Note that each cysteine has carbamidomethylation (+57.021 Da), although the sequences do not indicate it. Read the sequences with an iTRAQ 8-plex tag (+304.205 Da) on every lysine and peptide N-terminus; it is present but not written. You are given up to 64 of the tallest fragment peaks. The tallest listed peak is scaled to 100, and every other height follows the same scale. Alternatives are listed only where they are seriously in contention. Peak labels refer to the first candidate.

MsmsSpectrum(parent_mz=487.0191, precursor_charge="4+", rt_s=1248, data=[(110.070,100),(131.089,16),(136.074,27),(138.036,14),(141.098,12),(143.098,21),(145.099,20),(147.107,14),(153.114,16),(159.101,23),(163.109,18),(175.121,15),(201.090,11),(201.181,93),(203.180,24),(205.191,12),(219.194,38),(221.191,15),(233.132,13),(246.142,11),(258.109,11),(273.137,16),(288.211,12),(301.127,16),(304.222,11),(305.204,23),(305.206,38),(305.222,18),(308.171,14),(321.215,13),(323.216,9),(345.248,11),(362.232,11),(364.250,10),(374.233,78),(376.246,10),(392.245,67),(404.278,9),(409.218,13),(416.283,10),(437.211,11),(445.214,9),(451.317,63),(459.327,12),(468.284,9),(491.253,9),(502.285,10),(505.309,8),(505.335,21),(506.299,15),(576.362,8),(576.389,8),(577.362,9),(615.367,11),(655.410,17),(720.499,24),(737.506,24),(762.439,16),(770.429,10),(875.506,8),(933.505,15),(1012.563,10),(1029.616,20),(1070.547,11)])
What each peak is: 451.32 -> y1+; 655.41 -> y3+; 770.43 -> y4+; 933.51 -> y5+; 1070.55 -> y6+; 392.25 -> b1+; 505.34 -> b2+; 576.36 -> b3+; 762.44 -> b5+; 875.51 -> b6+; 1012.56 -> b7+; 364.25 -> a1+; 258.11 -> int. AEG; 308.17 -> int. GLH; 437.21 -> int. EGLH; 110.07 -> Imm-H; 136.07 -> Imm-Y
Match: SLAEGLHYN[Deamidated]GFK 99%
Molecular formula: C75[13C]14H137N21[15N]2O25
Error: -4.8 ppm
Matched intensity: 33%
Cleavages seen: 9 of 11
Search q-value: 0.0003
Protein match: DUF5110 domain-containing protein (Ahy_Scaffold1g107315, A0A444WVB5)
Species: Arachis hypogaea

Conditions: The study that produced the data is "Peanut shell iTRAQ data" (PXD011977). The sample comes from Arachis hypogaea. Sample details: run type: fraction series; material: shell; extract: high-pH reversed-phase peptide fraction; itraq channels: mixed treatment conditions. Protease: trypsin. Acquisition was done on TripleTOF 5600.